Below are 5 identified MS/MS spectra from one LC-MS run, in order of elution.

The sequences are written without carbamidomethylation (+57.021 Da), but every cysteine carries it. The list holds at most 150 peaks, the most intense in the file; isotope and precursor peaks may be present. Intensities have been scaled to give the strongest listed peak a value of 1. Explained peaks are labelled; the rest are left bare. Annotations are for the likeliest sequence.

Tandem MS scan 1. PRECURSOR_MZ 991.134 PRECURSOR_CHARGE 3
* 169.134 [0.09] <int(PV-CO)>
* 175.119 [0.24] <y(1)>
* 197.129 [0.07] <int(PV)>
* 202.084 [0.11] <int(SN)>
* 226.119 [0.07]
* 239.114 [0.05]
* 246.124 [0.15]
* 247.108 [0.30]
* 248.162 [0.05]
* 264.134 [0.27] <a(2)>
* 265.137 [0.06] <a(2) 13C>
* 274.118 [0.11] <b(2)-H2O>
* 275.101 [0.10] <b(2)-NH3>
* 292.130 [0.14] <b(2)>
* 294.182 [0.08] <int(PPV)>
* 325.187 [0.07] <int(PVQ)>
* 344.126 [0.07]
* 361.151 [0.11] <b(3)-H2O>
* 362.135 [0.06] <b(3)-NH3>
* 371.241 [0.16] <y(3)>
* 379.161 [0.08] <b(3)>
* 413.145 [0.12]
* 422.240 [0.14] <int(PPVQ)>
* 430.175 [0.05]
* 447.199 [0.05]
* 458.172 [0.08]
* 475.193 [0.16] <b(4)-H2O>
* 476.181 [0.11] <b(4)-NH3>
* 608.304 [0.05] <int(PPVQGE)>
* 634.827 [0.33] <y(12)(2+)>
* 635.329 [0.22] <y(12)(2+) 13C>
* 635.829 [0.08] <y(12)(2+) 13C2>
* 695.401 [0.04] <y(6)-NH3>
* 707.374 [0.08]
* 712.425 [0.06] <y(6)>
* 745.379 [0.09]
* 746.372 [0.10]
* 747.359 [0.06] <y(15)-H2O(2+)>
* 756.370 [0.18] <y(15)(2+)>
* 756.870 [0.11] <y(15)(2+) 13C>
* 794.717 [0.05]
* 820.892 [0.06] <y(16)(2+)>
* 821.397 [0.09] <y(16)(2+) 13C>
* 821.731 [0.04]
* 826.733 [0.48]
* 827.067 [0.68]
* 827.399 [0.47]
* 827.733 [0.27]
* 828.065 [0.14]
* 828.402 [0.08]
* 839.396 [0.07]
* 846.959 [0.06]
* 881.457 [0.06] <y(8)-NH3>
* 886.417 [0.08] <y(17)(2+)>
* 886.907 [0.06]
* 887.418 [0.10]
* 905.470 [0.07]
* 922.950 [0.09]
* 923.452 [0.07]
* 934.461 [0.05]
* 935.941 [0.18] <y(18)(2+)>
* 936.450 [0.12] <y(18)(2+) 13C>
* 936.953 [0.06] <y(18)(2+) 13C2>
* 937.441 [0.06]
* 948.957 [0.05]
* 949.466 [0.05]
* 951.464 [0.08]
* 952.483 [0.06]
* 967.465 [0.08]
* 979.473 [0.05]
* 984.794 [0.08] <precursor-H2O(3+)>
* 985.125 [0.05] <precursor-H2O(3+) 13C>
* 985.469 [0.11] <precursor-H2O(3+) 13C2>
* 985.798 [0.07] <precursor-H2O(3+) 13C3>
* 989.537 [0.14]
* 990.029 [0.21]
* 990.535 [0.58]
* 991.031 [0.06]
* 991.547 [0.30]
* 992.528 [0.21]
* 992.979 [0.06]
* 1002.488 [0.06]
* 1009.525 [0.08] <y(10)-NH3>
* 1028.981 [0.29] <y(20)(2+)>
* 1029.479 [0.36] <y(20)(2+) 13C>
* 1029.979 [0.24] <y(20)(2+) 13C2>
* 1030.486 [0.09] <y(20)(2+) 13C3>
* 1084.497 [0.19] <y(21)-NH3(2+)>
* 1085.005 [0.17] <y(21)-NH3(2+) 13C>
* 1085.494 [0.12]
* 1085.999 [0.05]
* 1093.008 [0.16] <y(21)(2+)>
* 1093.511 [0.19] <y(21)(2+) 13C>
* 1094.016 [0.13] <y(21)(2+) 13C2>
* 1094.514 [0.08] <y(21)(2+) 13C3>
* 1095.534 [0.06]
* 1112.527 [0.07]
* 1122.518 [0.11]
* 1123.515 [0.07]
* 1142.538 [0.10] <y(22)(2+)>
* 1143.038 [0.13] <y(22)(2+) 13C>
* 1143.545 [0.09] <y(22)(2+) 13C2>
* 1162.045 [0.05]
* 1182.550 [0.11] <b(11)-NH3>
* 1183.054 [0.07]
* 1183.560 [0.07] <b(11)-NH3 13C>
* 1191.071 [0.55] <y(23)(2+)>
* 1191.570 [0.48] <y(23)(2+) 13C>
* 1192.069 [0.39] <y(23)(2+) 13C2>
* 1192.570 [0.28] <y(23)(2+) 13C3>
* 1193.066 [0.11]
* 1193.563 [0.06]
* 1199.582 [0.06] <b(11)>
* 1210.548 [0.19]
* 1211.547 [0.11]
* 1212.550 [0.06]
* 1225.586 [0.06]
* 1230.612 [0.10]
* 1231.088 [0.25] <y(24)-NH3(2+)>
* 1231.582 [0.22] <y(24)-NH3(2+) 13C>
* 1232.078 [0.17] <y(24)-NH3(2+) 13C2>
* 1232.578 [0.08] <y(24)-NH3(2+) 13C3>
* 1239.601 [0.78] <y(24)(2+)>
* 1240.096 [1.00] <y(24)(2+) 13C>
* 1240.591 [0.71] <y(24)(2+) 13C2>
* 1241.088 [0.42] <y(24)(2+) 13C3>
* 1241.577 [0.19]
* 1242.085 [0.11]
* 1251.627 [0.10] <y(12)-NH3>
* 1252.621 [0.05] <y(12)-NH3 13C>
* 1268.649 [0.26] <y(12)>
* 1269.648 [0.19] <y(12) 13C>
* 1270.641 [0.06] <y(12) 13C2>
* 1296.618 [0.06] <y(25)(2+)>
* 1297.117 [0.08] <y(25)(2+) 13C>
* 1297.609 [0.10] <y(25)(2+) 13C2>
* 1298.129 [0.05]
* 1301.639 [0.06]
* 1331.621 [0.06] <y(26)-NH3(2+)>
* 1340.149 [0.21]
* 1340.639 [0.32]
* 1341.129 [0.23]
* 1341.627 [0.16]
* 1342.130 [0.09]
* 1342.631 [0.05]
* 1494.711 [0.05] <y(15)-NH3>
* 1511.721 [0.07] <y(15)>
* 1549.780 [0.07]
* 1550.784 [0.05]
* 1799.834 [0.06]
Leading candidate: QYSNPPVQGEVMEGADNQGAGEQGRPVR selected as M+1
ID confidence: high, 90%
Modified residues: none
Bond coverage: 15 of 27
Stretches of unproven order: Q1-Y2, G9-E10, G14-D16, N17-E22, Q23-R25, P26-V27

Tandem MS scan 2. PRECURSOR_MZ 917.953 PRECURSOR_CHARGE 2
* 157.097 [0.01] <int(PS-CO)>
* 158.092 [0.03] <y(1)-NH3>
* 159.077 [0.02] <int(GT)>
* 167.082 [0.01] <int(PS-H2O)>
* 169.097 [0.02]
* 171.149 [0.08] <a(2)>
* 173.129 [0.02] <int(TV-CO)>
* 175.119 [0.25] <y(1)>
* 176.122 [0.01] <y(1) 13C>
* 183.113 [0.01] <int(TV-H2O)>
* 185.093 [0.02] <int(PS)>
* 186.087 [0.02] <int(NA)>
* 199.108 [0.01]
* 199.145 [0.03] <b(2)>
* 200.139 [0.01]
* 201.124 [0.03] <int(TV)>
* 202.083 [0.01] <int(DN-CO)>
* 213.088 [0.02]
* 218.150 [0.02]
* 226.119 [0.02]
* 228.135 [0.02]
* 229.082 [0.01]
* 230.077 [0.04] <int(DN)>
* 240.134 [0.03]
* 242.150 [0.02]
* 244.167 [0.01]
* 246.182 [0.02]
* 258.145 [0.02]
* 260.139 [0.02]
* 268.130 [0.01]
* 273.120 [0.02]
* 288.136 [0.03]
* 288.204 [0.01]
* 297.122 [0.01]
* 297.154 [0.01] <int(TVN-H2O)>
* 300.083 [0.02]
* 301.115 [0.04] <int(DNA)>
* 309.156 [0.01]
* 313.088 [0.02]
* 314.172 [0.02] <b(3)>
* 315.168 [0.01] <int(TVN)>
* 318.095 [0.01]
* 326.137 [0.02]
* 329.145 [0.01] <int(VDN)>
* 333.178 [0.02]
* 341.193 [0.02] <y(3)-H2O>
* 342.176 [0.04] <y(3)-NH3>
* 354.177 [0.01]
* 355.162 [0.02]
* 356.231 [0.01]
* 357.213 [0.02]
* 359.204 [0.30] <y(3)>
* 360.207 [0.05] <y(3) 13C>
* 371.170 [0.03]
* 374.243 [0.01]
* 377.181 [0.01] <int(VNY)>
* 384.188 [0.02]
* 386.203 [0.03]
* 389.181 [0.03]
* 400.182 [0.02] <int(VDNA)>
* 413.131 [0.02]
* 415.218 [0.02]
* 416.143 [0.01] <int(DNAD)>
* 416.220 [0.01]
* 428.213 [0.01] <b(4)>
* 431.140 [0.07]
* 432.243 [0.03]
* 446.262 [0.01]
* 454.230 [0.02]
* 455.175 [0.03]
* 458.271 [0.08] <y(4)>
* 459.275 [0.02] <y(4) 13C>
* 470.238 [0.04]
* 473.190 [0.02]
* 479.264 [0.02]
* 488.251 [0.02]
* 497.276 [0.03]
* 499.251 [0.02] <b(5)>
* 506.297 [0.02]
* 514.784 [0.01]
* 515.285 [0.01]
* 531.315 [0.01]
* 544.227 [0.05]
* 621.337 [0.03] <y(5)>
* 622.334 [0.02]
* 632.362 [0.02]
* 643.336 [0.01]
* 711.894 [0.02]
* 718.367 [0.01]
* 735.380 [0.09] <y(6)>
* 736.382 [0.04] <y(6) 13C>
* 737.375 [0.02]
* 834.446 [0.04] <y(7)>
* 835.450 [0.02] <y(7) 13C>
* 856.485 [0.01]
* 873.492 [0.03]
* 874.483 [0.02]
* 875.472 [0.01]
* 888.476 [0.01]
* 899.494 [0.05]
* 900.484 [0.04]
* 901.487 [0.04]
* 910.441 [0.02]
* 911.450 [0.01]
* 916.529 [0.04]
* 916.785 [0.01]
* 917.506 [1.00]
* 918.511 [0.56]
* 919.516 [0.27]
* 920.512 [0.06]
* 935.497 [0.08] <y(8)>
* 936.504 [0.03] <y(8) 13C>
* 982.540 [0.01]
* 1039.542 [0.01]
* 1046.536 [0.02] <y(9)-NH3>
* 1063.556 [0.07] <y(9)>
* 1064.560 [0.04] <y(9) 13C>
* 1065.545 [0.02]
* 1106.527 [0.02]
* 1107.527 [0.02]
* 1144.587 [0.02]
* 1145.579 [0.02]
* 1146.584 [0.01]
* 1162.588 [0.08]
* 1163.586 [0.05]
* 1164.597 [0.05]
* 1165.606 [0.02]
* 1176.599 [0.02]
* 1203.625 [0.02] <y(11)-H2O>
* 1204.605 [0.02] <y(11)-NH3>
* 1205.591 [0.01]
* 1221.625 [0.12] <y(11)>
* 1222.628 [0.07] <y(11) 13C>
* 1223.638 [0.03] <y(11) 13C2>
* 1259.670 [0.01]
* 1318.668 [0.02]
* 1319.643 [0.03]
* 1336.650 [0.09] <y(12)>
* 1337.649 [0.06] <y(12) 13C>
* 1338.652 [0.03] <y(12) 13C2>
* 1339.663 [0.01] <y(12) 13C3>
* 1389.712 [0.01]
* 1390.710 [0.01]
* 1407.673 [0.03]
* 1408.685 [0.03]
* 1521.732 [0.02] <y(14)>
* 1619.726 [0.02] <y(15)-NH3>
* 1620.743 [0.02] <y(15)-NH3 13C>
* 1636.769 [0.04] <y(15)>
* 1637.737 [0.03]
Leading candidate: VVDNADGTQTVNYVPSR
ID confidence: very high, 99%
Modified residues: none
Bond coverage: 13 of 16
Stretches of unproven order: G7-T8, P15-S16

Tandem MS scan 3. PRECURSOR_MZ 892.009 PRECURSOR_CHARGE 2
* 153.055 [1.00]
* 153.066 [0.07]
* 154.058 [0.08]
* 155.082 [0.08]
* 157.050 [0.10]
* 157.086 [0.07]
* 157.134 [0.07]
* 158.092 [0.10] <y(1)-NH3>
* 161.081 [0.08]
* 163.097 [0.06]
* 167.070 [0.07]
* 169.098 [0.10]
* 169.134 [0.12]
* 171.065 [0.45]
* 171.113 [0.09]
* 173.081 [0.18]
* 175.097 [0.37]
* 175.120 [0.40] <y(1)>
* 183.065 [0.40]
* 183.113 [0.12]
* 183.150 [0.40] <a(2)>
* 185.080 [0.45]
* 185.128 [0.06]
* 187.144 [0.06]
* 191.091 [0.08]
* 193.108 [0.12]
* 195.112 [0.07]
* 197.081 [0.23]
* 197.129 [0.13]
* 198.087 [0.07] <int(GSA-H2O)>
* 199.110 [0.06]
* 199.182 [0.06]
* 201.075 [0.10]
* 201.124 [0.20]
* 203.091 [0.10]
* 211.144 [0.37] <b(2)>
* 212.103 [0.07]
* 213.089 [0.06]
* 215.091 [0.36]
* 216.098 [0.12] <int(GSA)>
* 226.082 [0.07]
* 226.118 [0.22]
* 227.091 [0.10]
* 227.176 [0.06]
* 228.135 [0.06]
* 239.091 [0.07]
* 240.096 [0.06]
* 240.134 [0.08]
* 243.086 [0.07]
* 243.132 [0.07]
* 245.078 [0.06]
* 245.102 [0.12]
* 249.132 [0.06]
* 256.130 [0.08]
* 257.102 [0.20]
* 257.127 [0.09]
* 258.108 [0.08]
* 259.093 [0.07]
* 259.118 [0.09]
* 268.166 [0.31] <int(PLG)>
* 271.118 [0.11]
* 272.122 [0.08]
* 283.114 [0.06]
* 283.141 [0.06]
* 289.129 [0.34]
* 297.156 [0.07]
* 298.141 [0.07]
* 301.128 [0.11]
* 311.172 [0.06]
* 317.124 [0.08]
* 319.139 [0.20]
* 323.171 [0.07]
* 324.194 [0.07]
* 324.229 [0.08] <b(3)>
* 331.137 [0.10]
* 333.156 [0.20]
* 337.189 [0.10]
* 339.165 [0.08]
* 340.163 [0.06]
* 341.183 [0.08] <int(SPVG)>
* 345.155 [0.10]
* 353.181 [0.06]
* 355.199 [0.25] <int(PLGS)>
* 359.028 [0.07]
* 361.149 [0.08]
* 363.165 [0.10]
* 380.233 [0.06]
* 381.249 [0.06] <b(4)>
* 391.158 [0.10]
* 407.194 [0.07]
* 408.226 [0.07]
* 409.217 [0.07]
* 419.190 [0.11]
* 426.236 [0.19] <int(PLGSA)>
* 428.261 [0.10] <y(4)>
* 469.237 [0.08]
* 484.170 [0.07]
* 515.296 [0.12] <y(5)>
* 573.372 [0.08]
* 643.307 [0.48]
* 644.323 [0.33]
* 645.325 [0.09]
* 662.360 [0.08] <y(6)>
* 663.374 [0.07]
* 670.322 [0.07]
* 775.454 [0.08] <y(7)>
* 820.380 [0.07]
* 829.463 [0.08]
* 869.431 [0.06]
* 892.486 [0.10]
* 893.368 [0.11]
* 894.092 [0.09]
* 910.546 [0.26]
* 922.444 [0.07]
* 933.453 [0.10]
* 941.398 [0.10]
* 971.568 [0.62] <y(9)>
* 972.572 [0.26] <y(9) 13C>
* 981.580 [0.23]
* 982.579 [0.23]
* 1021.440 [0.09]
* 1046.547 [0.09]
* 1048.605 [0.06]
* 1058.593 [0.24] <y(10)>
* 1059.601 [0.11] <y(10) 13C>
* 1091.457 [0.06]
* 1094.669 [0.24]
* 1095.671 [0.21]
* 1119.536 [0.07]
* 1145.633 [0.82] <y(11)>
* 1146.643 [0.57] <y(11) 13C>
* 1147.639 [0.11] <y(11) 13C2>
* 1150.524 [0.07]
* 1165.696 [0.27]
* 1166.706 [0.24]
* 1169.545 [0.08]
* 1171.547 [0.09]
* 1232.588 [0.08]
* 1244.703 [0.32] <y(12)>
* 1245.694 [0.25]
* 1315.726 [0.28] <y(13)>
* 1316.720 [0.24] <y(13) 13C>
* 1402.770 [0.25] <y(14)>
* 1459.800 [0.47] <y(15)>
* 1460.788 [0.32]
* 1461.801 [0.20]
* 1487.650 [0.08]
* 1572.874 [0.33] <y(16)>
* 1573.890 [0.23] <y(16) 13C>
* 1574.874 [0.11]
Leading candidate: LPLGSAVSSPVLFSPVGR
ID confidence: very high, 99%
Modified residues: none
Bond coverage: 13 of 17
Stretches of unproven order: L1-P2, P10-V11, P15-G17

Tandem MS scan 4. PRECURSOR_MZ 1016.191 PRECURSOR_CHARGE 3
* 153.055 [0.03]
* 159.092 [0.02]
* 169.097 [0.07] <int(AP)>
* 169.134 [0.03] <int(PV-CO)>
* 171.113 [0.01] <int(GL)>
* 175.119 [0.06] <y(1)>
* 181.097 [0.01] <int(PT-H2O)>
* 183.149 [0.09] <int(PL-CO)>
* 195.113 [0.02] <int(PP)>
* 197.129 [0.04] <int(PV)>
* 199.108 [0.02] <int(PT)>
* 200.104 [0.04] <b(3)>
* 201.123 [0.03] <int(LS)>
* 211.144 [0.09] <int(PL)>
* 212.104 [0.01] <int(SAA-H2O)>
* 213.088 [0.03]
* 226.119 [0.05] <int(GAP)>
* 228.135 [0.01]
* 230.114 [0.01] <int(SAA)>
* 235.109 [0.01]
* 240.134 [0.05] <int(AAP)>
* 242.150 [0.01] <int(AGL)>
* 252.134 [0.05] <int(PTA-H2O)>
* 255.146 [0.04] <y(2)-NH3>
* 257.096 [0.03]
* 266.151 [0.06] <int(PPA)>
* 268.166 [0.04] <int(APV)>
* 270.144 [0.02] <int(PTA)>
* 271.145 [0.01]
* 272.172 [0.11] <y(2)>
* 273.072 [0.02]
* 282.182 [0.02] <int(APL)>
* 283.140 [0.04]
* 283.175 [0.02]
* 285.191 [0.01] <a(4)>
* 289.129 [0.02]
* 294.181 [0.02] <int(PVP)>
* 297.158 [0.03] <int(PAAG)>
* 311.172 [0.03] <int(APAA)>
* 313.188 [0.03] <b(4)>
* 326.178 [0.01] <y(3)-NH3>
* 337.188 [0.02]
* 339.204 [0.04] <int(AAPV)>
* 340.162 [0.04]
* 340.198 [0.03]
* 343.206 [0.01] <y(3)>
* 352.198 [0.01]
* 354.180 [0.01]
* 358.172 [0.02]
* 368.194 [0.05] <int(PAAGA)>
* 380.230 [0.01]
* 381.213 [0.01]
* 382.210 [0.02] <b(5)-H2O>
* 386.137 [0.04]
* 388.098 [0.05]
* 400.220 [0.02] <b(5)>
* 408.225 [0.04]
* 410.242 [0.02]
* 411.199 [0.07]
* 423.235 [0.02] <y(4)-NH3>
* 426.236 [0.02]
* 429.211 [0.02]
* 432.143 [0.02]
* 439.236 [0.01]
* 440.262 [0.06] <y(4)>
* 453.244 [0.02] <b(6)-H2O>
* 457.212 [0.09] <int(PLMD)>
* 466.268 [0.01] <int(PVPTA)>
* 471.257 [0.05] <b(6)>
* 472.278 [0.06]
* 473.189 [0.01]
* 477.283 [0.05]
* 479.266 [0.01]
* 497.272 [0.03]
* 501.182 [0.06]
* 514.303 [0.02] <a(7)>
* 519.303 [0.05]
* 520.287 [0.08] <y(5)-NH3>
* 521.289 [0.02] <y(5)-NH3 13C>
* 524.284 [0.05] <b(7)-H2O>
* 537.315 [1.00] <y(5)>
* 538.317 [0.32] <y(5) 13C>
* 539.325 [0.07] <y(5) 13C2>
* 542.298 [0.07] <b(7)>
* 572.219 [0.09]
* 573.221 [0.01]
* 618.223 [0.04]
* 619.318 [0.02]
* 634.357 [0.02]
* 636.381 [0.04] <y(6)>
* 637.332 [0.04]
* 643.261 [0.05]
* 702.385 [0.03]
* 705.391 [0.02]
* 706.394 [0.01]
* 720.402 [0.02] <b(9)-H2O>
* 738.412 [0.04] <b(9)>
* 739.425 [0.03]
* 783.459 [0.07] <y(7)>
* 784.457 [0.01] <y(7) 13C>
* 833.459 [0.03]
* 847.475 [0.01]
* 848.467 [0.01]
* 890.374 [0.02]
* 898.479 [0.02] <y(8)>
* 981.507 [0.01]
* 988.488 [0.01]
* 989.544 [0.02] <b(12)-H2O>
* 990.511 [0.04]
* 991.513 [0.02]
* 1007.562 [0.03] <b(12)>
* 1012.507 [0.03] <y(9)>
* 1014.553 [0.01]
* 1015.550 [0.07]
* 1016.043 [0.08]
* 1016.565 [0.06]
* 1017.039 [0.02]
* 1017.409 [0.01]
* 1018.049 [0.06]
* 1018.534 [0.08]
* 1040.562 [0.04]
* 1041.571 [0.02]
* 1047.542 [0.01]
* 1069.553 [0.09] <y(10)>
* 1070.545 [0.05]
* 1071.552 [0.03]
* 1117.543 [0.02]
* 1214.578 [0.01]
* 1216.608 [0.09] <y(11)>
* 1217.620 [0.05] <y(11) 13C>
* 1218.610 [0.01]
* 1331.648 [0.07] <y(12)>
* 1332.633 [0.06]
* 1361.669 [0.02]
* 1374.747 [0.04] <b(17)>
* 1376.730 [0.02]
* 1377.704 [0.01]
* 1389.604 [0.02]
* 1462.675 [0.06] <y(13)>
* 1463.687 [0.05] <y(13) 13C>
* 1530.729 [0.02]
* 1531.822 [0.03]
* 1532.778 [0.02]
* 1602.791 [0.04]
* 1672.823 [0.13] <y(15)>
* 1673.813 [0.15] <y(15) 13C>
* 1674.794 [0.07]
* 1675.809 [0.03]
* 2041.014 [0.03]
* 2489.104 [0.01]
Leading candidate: AAGLSAAPVPTAPAAGAPLMDFGNDFVPPAPR
ID confidence: very high, 99%
Modified residues: none
Bond coverage: 21 of 31
Stretches of unproven order: A1-G3, P8-V9, P10-A12, P13-A17, P18-L19

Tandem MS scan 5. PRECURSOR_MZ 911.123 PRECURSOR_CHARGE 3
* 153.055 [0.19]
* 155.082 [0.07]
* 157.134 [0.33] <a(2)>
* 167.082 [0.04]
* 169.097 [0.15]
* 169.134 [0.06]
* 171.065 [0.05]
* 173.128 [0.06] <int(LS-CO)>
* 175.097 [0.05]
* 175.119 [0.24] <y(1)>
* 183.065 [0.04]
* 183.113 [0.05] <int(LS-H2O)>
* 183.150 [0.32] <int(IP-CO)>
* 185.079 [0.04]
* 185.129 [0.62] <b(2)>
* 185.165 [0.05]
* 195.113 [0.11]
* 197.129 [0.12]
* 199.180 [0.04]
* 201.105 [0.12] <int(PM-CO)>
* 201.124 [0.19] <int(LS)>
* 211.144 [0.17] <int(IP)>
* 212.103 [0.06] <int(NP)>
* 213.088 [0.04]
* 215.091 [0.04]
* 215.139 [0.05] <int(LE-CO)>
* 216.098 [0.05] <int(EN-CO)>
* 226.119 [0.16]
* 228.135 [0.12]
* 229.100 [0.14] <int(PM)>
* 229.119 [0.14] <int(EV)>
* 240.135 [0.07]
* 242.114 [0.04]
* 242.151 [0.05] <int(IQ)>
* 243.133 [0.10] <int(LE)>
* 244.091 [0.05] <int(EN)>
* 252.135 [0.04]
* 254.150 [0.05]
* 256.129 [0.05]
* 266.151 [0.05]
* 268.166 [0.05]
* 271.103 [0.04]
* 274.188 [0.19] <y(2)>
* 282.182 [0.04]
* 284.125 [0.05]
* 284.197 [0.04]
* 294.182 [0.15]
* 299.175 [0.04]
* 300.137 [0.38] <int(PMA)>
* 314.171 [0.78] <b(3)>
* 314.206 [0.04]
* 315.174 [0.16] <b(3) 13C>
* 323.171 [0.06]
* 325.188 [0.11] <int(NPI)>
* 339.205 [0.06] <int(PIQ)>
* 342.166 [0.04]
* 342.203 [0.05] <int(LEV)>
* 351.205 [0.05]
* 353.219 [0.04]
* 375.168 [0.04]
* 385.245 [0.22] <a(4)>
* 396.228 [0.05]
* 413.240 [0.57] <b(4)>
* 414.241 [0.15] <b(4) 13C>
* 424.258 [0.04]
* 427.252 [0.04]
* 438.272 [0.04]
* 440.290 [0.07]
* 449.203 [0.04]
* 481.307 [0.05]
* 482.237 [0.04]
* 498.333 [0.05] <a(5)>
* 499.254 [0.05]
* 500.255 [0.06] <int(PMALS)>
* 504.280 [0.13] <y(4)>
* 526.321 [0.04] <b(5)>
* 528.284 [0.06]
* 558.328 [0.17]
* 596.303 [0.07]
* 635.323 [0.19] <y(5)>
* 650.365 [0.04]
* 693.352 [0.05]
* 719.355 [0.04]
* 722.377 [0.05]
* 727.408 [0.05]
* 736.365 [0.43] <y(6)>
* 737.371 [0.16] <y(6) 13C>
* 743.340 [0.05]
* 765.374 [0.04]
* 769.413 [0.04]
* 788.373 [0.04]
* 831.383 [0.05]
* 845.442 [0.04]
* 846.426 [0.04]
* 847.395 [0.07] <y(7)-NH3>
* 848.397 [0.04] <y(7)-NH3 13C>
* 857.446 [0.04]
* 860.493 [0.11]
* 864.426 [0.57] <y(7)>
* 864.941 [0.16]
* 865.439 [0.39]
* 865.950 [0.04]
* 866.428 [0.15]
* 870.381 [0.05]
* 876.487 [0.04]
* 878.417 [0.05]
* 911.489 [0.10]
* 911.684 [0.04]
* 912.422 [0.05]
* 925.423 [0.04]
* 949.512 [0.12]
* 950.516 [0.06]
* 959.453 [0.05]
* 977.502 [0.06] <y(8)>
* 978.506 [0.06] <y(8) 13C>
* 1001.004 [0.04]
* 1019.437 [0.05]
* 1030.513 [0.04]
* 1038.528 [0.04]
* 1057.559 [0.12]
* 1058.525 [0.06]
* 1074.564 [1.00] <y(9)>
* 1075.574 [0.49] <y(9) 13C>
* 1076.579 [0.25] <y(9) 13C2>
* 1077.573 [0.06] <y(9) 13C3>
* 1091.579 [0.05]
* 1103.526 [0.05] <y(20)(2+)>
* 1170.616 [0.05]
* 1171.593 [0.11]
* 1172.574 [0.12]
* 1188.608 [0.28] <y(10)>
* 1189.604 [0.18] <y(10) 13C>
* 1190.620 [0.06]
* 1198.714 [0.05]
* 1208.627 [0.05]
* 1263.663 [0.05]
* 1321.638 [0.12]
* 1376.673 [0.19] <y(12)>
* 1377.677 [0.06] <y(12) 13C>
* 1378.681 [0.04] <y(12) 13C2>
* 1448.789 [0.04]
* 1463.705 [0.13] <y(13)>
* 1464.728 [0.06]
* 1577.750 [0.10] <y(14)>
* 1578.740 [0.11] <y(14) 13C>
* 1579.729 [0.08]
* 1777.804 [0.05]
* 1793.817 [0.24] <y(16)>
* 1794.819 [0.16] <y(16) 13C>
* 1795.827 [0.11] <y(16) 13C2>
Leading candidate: ALEVIPMALSENSGMNPIQTMTEVR
ID confidence: very high, 99%
Modified residues: none
Bond coverage: 17 of 24
Stretches of unproven order: A1-L2, P6-L9, S10-E11, G14-M15, T22-E23

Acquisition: Sample origin: Homo sapiens. The sample: extract: multiplexed inhibitor bead enrichment, on-bead trypsin digestion; method: Q Exactive LC-MS/MS. The fragmentation method was HCD.